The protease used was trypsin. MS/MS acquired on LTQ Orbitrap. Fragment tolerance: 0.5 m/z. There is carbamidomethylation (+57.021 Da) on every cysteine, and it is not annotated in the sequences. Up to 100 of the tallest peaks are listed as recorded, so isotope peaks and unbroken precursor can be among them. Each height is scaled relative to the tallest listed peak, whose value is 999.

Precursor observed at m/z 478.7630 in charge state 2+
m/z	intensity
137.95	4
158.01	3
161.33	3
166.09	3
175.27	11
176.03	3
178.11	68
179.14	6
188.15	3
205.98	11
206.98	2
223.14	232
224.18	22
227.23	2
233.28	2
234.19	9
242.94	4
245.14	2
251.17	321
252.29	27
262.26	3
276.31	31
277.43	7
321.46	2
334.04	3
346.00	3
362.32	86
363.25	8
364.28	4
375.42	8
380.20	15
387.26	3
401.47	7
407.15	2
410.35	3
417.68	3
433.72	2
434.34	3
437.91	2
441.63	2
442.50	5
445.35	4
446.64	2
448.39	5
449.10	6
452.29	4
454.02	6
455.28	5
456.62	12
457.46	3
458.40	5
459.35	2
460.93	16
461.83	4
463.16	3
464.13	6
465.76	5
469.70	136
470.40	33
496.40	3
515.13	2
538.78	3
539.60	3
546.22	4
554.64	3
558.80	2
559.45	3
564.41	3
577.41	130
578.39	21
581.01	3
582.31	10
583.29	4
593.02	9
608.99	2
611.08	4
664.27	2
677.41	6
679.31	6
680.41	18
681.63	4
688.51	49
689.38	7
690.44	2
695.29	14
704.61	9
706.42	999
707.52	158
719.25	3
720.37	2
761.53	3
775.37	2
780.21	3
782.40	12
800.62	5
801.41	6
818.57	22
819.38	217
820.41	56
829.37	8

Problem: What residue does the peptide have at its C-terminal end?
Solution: Arginine (R).

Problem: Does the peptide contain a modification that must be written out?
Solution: No, there is none to report.

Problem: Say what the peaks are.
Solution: 577.41 -> y5, 706.42 -> y6 +E, 819.38 -> y7 +I, 251.17 -> b2 +HI, 688.51 -> y6-H2O, 362.32 -> b3-H2O, 223.14 -> a2, 469.70 -> prec-H2O^2, 363.25 -> b3-H2O M+1, 578.39 -> y5 M+1, 689.38 -> y6-H2O M+1, 707.52 -> y6 M+1, 820.41 -> y7 M+1

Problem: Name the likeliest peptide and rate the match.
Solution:
- HIETTLSR | very high, 99%